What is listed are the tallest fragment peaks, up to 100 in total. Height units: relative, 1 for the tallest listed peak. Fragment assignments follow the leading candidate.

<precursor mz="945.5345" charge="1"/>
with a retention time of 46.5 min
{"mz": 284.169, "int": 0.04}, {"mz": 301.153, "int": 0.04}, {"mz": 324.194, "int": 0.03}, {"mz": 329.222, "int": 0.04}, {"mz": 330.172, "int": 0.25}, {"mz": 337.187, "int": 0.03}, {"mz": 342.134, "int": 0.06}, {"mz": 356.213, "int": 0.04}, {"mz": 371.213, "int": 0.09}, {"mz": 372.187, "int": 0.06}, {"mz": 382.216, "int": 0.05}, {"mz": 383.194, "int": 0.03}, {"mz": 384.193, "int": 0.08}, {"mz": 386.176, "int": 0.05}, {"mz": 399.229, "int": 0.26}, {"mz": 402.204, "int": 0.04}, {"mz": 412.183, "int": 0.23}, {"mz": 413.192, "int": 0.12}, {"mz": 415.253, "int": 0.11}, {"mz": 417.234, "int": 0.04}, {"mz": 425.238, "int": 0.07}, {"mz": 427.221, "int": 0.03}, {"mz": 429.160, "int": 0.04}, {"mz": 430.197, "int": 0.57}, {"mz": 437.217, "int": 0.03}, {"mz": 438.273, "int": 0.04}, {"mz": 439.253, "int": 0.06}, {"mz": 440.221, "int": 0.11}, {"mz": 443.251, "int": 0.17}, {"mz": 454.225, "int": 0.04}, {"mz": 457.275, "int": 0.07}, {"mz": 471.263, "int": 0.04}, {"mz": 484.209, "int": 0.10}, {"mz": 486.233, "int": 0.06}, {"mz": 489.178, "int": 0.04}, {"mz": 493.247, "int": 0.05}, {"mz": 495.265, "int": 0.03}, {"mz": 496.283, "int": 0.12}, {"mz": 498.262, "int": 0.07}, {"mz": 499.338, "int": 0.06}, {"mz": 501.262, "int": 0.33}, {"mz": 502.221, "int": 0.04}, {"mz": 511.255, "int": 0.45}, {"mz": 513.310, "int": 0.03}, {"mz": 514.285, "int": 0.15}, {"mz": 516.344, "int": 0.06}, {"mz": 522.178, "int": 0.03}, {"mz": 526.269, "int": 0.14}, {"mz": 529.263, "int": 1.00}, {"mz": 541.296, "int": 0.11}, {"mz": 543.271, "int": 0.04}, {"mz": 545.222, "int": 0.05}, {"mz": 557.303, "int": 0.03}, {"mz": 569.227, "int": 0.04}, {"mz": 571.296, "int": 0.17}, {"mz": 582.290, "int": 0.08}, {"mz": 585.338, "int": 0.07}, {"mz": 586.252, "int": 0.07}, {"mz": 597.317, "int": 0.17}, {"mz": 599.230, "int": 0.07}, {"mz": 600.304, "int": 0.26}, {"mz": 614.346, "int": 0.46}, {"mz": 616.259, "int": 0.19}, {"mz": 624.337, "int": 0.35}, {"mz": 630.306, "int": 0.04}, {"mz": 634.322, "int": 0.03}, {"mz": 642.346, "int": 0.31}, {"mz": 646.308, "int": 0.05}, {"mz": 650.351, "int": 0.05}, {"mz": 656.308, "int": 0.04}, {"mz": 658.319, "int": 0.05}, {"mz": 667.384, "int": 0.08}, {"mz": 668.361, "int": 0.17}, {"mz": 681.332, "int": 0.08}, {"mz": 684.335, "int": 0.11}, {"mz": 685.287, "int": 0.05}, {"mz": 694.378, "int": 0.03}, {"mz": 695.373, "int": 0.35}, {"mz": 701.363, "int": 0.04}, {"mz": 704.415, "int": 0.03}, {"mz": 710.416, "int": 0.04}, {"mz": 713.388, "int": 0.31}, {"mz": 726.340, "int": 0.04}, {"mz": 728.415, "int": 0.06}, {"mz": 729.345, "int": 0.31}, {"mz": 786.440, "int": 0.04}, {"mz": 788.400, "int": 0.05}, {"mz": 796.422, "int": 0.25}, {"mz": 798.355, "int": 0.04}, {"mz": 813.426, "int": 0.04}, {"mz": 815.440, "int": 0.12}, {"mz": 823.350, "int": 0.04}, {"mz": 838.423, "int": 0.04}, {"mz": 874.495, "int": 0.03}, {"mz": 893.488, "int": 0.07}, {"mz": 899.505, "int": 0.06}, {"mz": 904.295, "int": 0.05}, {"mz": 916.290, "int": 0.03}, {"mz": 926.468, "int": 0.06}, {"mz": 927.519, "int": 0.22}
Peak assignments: 516.344 (y5), 874.495 (y8), 301.153 (b3), 430.197 (b4), 529.263 (b5), 642.346 (b6), 713.388 (b7), 412.183 (b4-H2O), 511.255 (b5-H2O), 624.337 (b6-H2O), 695.373 (b7-H2O), 796.422 (b8-H2O), 402.204 (a4), 927.519 (prec-H2O), 330.172 (internal TEV), 443.251 (internal TEVI), 413.192 (b4-H2O 13C)
Call: AQTEVIATL - almost certain, 98%
PTMs: none
Molecular formula: C41H72N10O15
Precursor error: +9.9 ppm
Bonds covered: 6 of 8
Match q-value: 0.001
Observed mass: 944.527 Da

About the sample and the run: The biological source of the sample is Homo sapiens. Experimental condition: material: pancreatic islets; clinical group: non-diabetic donor; treatment: none (untreated); extract: HLA class I-bound peptides (W6/32 immunoprecipitation). No enzymatic digestion preceded the measurement of these peptides. Measurements were performed with timsTOF SCP as the instrument.